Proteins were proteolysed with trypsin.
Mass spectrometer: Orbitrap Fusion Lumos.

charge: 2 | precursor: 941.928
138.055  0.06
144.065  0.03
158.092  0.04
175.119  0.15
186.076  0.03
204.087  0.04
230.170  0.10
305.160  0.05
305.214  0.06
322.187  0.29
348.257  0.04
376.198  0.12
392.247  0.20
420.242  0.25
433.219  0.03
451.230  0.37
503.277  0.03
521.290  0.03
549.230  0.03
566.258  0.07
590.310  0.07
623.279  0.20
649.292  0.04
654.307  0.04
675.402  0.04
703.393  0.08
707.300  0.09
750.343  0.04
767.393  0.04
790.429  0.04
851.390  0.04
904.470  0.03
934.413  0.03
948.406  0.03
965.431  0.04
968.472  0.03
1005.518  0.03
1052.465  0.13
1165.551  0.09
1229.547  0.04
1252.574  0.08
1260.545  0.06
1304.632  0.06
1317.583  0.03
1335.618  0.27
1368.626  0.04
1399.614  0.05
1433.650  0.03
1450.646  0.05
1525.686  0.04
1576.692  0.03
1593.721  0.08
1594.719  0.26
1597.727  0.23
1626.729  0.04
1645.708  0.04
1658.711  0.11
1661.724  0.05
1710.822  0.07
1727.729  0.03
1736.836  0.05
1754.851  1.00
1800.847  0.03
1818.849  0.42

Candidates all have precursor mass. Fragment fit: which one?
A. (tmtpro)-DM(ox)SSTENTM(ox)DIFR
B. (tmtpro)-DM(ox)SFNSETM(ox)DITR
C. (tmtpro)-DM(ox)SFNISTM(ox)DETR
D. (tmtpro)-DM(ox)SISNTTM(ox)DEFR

(tmtpro)-DM(ox)SISNTTM(ox)DEFR, option D. Matched b and y ions per candidate: 5 for A, 4 for B, 4 for C and 9 for D.

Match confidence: 99%
Assignments: y1 at 175.119, y2 at 322.187, y3 at 451.230, y4 at 566.258, y10 at 1229.547, b1 at 420.242, b3 at 654.307, b4 at 767.393, b6 at 968.472, y1-NH3 at 158.092, y2-NH3 at 305.160, y3-H2O at 433.219, y4-NH3 at 549.230, y5-CH4SO at 649.292, y6-CH4SO at 750.343, y7-CH4SO at 851.390, y8-CH4SO at 965.431, y9-CH4SO at 1052.465, y10-CH4SO at 1165.551, y11-CH4SO at 1252.574, y12-CH4SO at 1399.614, b2-CH4SO at 503.277, b3-CH4SO at 590.310, b4-CH4SO at 703.393, b5-CH4SO at 790.429, b6-CH4SO at 904.470, b7-CH4SO at 1005.518, b10-CH4SO at 1368.626, a1 at 392.247, cleaved tag at 305.214